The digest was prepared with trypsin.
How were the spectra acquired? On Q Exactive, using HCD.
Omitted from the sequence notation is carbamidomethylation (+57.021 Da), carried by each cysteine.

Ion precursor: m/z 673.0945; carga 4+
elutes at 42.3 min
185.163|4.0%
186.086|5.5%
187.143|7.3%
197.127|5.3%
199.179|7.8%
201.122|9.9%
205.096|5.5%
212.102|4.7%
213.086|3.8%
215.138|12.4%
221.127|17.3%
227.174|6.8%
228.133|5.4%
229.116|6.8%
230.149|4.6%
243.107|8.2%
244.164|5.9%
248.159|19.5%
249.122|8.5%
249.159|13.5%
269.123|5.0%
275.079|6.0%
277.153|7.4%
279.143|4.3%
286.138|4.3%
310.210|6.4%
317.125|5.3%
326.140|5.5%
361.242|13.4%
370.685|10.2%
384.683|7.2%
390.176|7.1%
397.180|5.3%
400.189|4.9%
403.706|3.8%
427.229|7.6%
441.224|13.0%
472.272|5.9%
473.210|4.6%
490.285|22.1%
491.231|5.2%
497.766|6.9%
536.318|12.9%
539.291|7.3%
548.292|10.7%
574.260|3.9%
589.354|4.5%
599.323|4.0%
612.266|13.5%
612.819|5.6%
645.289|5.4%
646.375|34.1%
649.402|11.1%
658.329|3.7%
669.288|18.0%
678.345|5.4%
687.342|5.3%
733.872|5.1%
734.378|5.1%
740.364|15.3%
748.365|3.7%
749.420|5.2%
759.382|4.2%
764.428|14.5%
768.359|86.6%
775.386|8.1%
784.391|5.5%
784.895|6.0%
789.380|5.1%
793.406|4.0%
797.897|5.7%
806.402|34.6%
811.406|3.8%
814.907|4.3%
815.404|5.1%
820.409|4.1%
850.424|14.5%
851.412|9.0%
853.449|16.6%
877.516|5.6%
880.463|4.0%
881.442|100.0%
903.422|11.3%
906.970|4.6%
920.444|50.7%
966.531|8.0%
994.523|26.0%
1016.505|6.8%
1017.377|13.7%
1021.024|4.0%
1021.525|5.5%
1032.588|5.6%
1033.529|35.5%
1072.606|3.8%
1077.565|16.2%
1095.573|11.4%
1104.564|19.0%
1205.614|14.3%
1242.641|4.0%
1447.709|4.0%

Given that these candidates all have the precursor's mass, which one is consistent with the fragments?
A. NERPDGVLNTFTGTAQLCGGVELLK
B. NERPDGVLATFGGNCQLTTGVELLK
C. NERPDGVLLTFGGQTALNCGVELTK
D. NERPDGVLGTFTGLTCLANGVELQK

C, peptide NERPDGVLLTFGGQTALNCGVELTK. Number of matched b and y ions: 9 for A, 8 for B, 25 for C and 7 for D.

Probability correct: 0.99
Assignments:
| m/z | ion |
|---|---|
| 248.16 | y(2) |
| 361.24 | y(3) |
| 490.29 | y(4) |
| 589.35 | y(5) |
| 646.38 | y(6) |
| 806.40 | y(7) |
| 403.71 | y(7)^2 |
| 920.44 | y(8) |
| 1033.53 | y(9) |
| 1104.56 | y(10) |
| 1205.61 | y(11) |
| 1447.71 | y(14) |
| 797.90 | y(15)^2 |
| 400.19 | b(3) |
| 612.27 | b(5) |
| 669.29 | b(6) |
| 768.36 | b(7) |
| 384.68 | b(7)^2 |
| 881.44 | b(8) |
| 441.22 | b(8)^2 |
| 994.52 | b(9) |
| 497.77 | b(9)^2 |
| 1095.57 | b(10) |
| 548.29 | b(10)^2 |
| 1242.64 | b(11) |
| 230.15 | y(2)-18 |
| 472.27 | y(4)-18 |
| 789.38 | y(7)-17 |
| 903.42 | y(8)-17 |
| 1016.51 | y(9)-17 |
| 658.33 | y(12)-18^2 |
| 687.34 | y(13)-17^2 |
| 326.14 | b(6)-18^2 |
| 1077.57 | b(10)-18 |
| 612.82 | b(11)-18^2 |
| 733.87 | b(14)-18^2 |
| 784.39 | b(15)-18^2 |
| 820.41 | b(16)-17^2 |
| 740.36 | a(7) |
| 853.45 | a(8) |
| 966.53 | a(9) |
| 186.09 | int. GQ |
| 187.14 | int. LT-28 |
| 197.13 | int. LT-18 |
| 199.18 | int. LL-28 |
| 201.12 | int. VE-28 |
| 205.10 | int. FG |
| 213.09 | int. PD |
| 215.14 | int. LT |
| 221.13 | int. TF-28 |
| 227.17 | int. LL |
| 228.13 | int. LN |
| 229.12 | int. VE |
| 243.11 | int. GGQ |
| 249.12 | int. TF |
| 275.08 | int. NC |
| 286.14 | int. GVE |
| 317.13 | int. CGV |
| 390.18 | int. FGGQ |
| 734.38 | b(14)-18^2 iso1 |
| 784.90 | b(15)-18^2 iso1 |